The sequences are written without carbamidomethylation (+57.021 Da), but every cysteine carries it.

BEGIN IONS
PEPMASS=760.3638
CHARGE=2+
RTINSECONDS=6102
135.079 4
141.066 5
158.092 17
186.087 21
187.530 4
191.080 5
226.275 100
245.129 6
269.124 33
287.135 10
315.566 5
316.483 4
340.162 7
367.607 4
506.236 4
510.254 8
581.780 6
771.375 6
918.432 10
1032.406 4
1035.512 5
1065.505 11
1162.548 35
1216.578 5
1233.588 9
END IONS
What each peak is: 510.254 y4, 771.375 y6 +NF, 918.432 y7 +F, 1065.505 y8 +F, 1162.548 y9 +P, 581.780 y9++, 1233.588 y10 +A, 186.087 b2 +NA, 287.135 b3 +T, 1216.578 y10-NH3, 269.124 b3-H2O, 340.162 b4-H2O, 158.092 a2, 245.129 internal-PF, 506.236 internal-PFFN
Interpretation: NATAPFFNFTFDK - high
Modifications: none | Elemental formula: C73H98N16O20 | Calculated mass: 1518.7143 Da | Precursor error: -0.8 ppm | Matched intensity: 58% | Bonds covered: 7 of 12 | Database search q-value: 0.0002 | Protein's organism: Chlamydomonas reinhardtii | Measured neutral mass: 1518.713 Da | Order taken from the database: N1-A2, N8-F9, T10-K13

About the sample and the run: The study's record names Synechocystis sp. PCC 6803 and Chlamydomonas reinhardtii. The study identifies interaction partners of the chloroplast protein VIA1 and the thylakoid remodelling factor VIPP1, using FLAG and anti-VIPP1 co-immunoprecipitation with mass spectrometry in Chlamydomonas reinhardtii under standard and high light, in wild type and via1 backgrounds, with bead-only or untagged controls. A FLAG IP of a tagged VIA1 ortholog in Synechocystis sp. PCC 6803 tests conservation. Experimental condition: extract: co-immunoprecipitation eluate, in-gel trypsin digest. Proteins were digested with trypsin. Fragmentation was carried out by HCD.